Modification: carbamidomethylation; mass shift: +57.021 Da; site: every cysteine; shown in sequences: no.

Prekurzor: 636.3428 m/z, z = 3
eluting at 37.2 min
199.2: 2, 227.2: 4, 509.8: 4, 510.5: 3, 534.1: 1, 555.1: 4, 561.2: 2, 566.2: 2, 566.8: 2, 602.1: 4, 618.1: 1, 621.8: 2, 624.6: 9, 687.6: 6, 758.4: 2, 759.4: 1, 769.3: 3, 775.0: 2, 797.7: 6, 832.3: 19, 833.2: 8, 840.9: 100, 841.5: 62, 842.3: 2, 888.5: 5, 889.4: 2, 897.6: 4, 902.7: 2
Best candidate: LISGYLEGDKGTQALVDK
Confidence: high, 99%
Other possibilities: none
Mods: none; Formula: C84H139N21O29; Theoretical neutral mass: 1906.0048 Da; Precursor error: +0.9 ppm; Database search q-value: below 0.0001; Measured neutral mass: 1906.007 Da
Annotation: a2 199.2 | b2 227.2 | y11(2+) 566.2 | y13(2+) 687.6 | b7-18 758.4 | b7-18 isotope 759.4 | y14(2+) 769.3 | y15(2+) 797.7 | y16-18(2+) or y16-17(2+) 832.3 | y16(2+) 840.9 | y17-18(2+) 888.5 | y17(2+) 897.6

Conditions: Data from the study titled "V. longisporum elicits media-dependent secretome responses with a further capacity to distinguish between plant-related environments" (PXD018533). Sample organism: Verticillium longisporum. The sample: strain: Vl43; material: culture supernatant (exoproteome); medium: simulated xylem medium; time: 4 days in test medium after 4 days pre-culture. Protein digestion was performed with trypsin. The instrument was LTQ Orbitrap Velos, and the fragmentation method was CID. Fragment tolerance: 0.5 m/z.